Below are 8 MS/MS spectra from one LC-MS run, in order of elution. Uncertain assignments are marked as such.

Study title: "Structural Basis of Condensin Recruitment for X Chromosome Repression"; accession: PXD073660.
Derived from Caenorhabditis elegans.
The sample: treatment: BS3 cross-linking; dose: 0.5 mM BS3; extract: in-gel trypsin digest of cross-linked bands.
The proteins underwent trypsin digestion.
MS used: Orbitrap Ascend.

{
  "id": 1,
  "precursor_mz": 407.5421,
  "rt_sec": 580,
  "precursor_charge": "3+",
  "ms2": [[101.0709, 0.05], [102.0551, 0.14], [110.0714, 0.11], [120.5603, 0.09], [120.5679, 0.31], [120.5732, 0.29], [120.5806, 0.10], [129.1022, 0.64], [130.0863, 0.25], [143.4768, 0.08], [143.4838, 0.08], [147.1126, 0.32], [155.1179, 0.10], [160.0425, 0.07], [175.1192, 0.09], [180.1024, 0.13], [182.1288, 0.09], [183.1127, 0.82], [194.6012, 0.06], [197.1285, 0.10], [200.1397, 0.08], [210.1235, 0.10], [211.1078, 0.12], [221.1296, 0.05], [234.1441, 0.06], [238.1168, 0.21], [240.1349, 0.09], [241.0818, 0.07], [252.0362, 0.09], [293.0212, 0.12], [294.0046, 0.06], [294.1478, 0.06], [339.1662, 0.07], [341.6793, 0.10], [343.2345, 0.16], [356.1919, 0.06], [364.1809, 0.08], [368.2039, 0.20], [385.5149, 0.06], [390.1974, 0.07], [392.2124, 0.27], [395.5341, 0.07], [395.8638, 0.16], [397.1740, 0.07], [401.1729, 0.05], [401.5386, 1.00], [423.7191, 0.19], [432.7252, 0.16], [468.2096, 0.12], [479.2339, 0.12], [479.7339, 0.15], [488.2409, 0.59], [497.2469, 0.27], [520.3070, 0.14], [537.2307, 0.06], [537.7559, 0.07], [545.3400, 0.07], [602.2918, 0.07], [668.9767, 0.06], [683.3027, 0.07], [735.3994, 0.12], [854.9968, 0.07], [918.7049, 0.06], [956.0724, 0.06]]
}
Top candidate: QVEESQKSSAK
Match probability: 98%
Mass error: +0.0 ppm
Bonds covered: 6 of 10
Taxon: Caenorhabditis elegans
Stretches of unproven order: Q1-V2, S5-Q6, S8-A10
Fragment assignments: 101.0709 is a1+, 102.0551 is imm. E, 129.1022 is y1-H2O+, 130.0863 is y1-NH3+, 147.1126 is y1+, 200.1397 is a2+, 210.1235 is b2-H2O+, 211.1078 is b2-NH3+, 339.1662 is b3-H2O+, 368.2039 is y7++, 392.2124 is y4+, 401.5386 is prec-H2O+++, 423.7191 is y8-H2O++, 432.7252 is y8++, 468.2096 is b4-H2O+, 488.2409 is y9-H2O++, 497.2469 is y9++, 520.3070 is y5+, 537.7559 is b10++, 683.3027 is b6-H2O+, 735.3994 is y7+

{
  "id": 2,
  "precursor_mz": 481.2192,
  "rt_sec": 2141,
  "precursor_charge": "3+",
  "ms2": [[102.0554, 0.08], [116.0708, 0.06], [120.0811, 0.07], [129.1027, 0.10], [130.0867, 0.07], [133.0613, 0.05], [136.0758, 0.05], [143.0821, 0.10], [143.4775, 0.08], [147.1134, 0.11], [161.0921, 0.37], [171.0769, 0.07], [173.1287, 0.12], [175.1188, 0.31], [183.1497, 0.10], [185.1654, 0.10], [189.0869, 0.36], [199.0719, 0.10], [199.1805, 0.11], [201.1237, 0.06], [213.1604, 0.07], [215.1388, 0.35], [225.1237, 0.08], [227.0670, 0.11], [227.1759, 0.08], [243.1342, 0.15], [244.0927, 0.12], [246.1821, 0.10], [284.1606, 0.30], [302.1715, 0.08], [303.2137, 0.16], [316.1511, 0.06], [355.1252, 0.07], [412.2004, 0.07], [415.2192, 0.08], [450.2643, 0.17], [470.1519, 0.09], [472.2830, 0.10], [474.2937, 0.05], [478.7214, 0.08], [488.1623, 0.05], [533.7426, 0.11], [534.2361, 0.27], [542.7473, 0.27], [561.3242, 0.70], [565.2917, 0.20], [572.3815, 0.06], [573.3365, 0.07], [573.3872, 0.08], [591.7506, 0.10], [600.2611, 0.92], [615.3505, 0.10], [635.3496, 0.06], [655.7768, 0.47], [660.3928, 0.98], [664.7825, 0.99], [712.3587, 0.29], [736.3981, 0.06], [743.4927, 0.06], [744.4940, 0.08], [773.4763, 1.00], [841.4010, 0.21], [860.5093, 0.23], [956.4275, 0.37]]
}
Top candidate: NKDQEDHREDR
Match probability: 70%
Fragment assignments: 102.0554 is imm. E, 171.0769 is b3-NH3++, 175.1188 is y1+, 478.7214 is y7++, 533.7426 is y8-H2O++, 534.2361 is y8-NH3++, 542.7473 is y8++, 591.7506 is y9-NH3++, 600.2611 is y9++, 712.3587 is y5+, 956.4275 is y7+

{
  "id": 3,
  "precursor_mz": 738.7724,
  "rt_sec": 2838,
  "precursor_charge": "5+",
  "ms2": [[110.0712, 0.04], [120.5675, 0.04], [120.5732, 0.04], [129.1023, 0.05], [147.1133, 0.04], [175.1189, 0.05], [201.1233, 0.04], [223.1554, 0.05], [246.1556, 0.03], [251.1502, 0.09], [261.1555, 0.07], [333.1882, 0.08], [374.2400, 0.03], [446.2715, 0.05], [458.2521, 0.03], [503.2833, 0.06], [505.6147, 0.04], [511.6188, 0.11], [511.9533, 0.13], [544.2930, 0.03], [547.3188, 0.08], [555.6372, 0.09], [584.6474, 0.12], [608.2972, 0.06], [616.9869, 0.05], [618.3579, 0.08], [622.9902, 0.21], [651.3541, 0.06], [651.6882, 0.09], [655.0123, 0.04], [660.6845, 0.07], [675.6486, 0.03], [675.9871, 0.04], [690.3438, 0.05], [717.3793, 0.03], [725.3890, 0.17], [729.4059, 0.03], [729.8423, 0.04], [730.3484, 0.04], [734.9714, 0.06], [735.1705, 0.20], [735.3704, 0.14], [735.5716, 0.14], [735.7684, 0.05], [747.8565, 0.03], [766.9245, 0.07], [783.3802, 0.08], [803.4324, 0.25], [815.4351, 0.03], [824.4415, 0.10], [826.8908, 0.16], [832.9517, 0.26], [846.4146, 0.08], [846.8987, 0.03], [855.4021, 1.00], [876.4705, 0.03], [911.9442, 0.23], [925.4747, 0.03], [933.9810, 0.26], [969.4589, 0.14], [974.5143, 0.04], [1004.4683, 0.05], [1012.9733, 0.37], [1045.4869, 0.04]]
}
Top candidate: none found

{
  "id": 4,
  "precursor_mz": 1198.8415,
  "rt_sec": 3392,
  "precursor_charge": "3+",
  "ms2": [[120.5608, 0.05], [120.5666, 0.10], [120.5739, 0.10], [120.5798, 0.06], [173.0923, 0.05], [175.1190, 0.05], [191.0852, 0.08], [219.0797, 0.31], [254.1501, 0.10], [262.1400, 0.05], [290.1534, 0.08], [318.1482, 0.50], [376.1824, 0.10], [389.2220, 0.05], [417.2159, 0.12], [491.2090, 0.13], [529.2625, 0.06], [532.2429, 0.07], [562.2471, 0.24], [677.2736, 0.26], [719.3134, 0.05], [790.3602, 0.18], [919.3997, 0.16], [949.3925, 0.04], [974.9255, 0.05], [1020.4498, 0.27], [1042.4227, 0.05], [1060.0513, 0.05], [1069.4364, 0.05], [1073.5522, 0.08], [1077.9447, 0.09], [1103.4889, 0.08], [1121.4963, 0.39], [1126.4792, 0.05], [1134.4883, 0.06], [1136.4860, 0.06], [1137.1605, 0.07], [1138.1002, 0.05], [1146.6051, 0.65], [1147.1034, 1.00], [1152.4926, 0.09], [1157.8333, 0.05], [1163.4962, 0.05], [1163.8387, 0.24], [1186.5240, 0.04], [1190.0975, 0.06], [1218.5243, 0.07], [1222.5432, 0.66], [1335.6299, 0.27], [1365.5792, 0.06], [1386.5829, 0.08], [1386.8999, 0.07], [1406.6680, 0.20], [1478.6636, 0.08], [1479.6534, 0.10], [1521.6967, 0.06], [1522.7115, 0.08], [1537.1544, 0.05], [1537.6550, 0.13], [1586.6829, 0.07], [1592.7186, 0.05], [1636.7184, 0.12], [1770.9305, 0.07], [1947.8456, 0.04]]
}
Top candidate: unassigned

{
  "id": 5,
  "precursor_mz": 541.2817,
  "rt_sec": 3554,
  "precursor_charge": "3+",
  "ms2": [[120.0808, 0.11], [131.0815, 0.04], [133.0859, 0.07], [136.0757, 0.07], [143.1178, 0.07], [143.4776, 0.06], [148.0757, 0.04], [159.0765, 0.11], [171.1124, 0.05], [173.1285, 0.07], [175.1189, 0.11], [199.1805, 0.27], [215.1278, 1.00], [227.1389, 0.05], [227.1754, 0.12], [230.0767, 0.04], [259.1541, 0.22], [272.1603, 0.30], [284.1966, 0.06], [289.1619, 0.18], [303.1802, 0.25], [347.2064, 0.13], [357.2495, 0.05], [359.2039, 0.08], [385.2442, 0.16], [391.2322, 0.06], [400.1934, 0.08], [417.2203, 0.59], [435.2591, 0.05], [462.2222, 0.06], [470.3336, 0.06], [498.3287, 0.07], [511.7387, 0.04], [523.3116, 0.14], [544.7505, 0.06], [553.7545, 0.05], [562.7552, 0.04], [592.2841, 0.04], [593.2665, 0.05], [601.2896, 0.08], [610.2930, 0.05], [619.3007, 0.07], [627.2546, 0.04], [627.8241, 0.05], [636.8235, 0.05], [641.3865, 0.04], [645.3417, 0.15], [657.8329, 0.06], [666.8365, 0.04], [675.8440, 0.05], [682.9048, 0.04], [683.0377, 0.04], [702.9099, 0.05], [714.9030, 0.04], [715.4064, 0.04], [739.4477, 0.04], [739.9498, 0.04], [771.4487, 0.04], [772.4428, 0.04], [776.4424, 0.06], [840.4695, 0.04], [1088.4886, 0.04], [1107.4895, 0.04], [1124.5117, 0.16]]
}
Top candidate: SLAIIQNYQNNSTR
Match probability: 35%
Fragment assignments: 136.0757 is imm. Y, 173.1285 is a2+, 175.1189 is y1+, 272.1603 is b3+, 357.2495 is a4+, 385.2442 is b4+, 470.3336 is a5+, 498.3287 is b5+, 553.7545 is y9-H2O++, 562.7552 is y9++, 610.2930 is y10-H2O++, 619.3007 is y10++, 666.8365 is y11-H2O++, 675.8440 is y11++, 1107.4895 is y9-NH3+, 1124.5117 is y9+

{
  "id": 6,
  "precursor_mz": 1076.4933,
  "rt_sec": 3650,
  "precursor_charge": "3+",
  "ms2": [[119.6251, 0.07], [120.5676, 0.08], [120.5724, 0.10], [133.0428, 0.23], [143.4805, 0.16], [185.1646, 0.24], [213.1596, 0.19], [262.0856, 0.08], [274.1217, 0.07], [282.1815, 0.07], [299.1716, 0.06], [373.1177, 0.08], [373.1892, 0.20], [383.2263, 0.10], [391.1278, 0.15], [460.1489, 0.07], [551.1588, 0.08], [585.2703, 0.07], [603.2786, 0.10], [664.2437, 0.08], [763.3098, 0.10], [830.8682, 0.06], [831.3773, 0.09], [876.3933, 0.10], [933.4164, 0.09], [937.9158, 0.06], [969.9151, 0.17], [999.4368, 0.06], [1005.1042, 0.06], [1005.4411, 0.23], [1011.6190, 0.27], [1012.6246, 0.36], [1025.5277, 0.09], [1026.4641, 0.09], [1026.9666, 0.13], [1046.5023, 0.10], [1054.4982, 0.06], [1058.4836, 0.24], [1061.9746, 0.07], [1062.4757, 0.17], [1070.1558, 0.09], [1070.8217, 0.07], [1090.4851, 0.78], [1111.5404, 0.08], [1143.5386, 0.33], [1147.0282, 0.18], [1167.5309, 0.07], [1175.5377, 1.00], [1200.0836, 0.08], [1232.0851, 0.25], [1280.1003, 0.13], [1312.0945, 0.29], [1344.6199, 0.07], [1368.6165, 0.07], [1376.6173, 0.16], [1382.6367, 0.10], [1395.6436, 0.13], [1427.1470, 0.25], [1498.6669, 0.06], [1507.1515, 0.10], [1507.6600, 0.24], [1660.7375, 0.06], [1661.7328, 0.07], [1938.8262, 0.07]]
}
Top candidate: not identified
Seems to contain ions of: VLC[Carbamidomethyl]TEC[Carbamidomethyl]IGIGAIYDYDQAENTLREM[Oxidation]M[Oxidation]K, 3+, precursor 1075.83. Ions: 213.1596 is b2+, 373.1892 is b3+, 603.2786 is b5+, 763.3098 is b6+, 876.3933 is b7+, 933.4164 is b8+, 1046.5023 is b9+, 1054.4982 is y8+, 1382.6367 is y11+, 1660.7375 is y13+, 1938.8262 is y15+

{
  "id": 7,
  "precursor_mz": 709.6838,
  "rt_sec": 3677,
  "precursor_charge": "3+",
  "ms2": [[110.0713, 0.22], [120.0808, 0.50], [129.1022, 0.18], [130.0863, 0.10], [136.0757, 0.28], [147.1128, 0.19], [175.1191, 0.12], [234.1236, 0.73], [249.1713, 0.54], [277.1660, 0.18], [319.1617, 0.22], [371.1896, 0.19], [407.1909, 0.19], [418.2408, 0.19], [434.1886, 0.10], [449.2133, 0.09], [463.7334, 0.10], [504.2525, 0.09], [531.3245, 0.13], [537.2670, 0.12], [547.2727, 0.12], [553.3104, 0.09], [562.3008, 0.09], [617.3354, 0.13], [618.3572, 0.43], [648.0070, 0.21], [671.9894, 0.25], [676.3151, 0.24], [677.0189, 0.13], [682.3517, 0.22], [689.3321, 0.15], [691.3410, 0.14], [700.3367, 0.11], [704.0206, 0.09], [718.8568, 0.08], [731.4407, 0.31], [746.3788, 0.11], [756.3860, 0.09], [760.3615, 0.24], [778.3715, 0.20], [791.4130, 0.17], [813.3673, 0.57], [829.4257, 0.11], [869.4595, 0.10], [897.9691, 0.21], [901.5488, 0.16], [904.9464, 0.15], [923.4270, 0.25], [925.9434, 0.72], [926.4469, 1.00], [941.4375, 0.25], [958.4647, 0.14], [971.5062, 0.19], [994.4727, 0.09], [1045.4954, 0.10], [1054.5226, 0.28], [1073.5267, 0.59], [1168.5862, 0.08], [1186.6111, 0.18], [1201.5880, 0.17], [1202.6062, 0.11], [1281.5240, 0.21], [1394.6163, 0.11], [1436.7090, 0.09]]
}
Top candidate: no confident match

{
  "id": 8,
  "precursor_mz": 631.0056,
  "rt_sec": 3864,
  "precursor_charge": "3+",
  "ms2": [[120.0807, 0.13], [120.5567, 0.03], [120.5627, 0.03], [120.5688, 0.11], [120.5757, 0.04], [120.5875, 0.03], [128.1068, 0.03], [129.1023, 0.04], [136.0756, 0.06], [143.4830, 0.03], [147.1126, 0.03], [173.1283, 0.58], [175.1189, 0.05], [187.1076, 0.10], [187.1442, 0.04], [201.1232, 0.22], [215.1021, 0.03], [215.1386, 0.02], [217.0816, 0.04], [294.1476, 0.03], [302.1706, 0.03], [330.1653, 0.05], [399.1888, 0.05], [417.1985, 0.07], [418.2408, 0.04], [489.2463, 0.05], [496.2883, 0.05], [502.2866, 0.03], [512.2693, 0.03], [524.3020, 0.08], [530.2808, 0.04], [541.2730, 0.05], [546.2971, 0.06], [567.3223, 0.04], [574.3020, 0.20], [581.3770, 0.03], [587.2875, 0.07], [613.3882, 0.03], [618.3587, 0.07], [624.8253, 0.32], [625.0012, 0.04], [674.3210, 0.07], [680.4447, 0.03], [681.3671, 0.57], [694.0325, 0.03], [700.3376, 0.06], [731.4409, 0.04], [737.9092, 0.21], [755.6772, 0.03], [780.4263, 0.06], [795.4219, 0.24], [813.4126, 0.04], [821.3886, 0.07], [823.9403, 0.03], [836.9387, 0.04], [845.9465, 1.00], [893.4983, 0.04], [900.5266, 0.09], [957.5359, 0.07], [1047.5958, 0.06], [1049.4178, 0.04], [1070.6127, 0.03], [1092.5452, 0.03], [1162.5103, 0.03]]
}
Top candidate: no peptide assigned